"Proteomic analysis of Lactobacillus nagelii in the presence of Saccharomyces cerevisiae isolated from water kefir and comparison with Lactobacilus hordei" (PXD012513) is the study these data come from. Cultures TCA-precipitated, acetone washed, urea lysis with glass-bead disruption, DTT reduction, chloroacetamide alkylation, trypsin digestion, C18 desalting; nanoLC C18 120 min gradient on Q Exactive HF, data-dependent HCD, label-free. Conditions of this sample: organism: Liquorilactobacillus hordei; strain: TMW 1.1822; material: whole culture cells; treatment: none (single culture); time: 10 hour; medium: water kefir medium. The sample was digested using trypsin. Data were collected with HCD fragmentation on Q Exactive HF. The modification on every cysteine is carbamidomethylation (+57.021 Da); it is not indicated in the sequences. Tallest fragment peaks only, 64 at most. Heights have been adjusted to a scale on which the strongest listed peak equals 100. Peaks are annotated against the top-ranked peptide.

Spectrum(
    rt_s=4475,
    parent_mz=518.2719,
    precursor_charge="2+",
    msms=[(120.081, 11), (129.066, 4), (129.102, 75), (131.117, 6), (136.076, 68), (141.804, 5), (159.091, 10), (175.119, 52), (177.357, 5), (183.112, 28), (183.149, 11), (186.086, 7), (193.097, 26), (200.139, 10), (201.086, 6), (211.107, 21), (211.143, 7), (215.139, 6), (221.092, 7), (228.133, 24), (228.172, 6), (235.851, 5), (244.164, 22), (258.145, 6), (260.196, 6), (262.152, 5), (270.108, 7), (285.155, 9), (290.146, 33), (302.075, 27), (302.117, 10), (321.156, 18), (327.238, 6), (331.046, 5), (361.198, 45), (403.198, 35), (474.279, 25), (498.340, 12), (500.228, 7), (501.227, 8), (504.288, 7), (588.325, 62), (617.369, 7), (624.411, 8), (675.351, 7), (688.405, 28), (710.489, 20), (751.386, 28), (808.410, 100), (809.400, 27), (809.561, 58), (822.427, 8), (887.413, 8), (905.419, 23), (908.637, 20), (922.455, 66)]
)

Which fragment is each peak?
175.119 → y1
361.198 → y2
474.279 → y3
588.325 → y4
751.386 → y5
808.410 → y6
922.455 → y7
228.133 → b2
285.155 → b3
675.351 → b6
905.419 → y7-NH3
211.107 → b2-NH3
200.139 → a2
193.097 → int(GY-CO)
221.092 → int(GY)
136.076 → imm(Y)
159.091 → imm(W)

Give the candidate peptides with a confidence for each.
LNGYNLWR (0.99)
Apparently also in the isolation window: KVVIVPILR [z=2] - b2 228.172, b3 327.238, y4 498.340, y6 710.489, y7 809.561